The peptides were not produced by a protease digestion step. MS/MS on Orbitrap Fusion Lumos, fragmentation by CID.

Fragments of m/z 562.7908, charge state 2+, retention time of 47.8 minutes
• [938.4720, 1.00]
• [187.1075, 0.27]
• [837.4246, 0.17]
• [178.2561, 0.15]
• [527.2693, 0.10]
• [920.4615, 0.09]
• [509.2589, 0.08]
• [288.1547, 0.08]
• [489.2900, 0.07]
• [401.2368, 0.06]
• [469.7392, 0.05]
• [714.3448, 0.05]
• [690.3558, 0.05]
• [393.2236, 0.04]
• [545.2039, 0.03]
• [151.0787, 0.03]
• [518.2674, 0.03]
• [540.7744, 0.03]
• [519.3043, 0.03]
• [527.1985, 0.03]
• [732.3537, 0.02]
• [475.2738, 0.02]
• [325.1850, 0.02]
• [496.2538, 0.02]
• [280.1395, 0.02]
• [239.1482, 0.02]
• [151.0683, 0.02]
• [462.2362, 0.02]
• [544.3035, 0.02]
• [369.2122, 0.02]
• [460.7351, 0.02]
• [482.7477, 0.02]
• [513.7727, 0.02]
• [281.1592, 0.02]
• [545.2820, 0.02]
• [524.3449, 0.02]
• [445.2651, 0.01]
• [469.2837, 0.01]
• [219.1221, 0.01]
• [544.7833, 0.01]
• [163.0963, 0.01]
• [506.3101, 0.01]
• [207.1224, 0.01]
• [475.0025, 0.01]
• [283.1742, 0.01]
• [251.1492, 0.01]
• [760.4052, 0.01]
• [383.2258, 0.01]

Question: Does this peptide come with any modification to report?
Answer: No, there is none to report.

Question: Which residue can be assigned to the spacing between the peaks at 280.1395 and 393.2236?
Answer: It works out to 113.0841, which fits leucine or isoleucine (L/I) (residue mass 113.0841).

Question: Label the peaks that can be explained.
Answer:
m/z 187.1075: y2+ +PA
m/z 288.1547: y3+ +T
m/z 732.3537: y7+
m/z 527.2693: y10++ +AHL
m/z 280.1395: b3+ +AAH
m/z 393.2236: b4+ +L
m/z 281.1592: b6++ +PA
m/z 690.3558: b7+ +E
m/z 837.4246: b8+ +F
m/z 938.4720: b9+ +T
m/z 469.7392: b9++
m/z 518.2674: b10++ +P
m/z 714.3448: y7-H2O+
m/z 482.7477: y9-H2O++
m/z 920.4615: b9-H2O+
m/z 460.7351: b9-H2O++
m/z 509.2589: b10-H2O++
m/z 251.1492: internal HL

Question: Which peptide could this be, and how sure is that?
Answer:
1. AAHLPAEFTPA | near certain

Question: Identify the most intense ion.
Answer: The m/z 938.4720 peak is b9+, meaning the first 9 residues (AAHLPAEFT), charge 1+.

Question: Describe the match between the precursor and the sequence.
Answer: Expected m/z 562.7904; deviation +0.7 ppm.

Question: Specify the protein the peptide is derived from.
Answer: Hemoglobin subunit alpha (HBA1, P69905), residues 111 to 121.